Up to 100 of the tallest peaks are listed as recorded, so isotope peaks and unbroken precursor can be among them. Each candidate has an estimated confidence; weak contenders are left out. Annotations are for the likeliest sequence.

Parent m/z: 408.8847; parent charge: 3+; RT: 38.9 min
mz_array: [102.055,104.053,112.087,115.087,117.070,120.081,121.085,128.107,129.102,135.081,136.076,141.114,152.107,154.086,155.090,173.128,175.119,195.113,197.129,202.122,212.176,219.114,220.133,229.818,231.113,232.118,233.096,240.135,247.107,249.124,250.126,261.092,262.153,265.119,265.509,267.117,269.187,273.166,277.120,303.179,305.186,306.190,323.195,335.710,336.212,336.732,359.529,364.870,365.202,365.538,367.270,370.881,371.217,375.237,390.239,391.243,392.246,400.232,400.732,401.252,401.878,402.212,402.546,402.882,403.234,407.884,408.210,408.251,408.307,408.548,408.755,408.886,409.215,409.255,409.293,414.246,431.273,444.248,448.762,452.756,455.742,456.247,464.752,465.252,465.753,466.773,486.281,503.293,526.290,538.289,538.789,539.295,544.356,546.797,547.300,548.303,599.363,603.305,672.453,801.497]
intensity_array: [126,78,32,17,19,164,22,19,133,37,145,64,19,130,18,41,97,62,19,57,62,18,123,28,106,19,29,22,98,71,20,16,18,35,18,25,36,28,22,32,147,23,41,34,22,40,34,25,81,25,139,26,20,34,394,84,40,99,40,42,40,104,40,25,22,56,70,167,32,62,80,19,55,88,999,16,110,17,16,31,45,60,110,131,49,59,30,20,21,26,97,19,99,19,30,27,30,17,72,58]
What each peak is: 102.055 = a1 | 104.053 = Imm-M | 112.087 = Imm-R-NH3 | 136.076 = Imm-Y | 175.119 = y1 | 265.119 = a2 | 303.179 = y2 | 336.732 = y5 2+ | 401.252 = y6 2+ | 408.886 = precursor 3+ | 414.246 = y3-NH3 | 431.273 = y3 | 466.773 = y7 2+ | 544.356 = y4 | 672.453 = y5 | 801.497 = y6
Candidate peptides:
1) EYMEKIKQR (confidence 99%)
Calculated monoisotopic mass: 1223.6332 Da
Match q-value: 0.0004
From protein: Histone deacetylase 2 (HDAC2, Q92769)
Location: 358-366
Species: Homo sapiens
Neutral mass: 1223.632 Da

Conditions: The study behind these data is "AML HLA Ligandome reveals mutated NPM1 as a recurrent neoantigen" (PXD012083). The material is from Homo sapiens. No protease digestion was performed before the peptides were measured. Spectra were acquired by HCD fragmentation.